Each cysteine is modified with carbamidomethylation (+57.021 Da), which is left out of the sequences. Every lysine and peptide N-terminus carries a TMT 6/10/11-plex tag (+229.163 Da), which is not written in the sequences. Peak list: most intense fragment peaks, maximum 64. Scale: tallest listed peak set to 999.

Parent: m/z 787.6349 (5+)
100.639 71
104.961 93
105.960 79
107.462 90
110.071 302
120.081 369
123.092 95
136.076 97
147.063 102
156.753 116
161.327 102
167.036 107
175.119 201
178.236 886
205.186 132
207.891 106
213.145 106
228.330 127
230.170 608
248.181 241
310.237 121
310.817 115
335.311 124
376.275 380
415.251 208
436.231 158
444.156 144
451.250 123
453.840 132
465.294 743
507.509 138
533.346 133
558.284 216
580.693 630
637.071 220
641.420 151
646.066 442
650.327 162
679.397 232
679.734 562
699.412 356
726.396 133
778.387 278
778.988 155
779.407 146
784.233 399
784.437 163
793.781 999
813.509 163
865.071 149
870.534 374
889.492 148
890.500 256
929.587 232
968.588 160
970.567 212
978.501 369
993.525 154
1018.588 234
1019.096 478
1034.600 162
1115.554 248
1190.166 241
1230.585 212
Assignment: KLGGDPEKINPVCPADLVIDHSIQVDFNR - 0.90
Modifications: only the fixed ones | Calculated monoisotopic mass: 3933.1391 Da | Intensity explained: 52% | Bond coverage: 13 of 28 | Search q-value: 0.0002 | Protein match: Iron-responsive element-binding protein 1 (ACO1, A0ABI7X6T6) | Residues: 106-134 | Organism: Felis catus
Fragment ions: 793.781: b16^3; 465.294: b5^2; 580.693: b10^3; 230.170: cleaved tag; 646.066: b12^3; 784.233: parent-NH3^5; 870.534: b10^2; 978.501: y8; 120.081: Imm-F; 699.412: b13^3; 110.071: Imm-H; 778.387: y6; 1115.554: y9; 1190.166: b16^2; 929.587: b5; 558.284: y9^2; 1230.585: y10; 175.119: y1; 784.437: parent-NH3^5 13C; 813.509: b9^2; 650.327: y5; 968.588: b12^2; 436.231: y3; 444.156: internal CPAD

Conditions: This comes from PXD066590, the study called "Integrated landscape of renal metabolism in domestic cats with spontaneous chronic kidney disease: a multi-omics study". The sample material stems from Felis catus. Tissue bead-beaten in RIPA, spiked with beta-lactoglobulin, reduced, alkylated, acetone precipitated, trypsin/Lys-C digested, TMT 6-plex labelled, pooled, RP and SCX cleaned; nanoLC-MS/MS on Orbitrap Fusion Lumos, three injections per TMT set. Experimental condition: material: kidney medulla. The proteins underwent trypsin digestion. The experiment used Orbitrap Fusion Lumos as its mass spectrometer.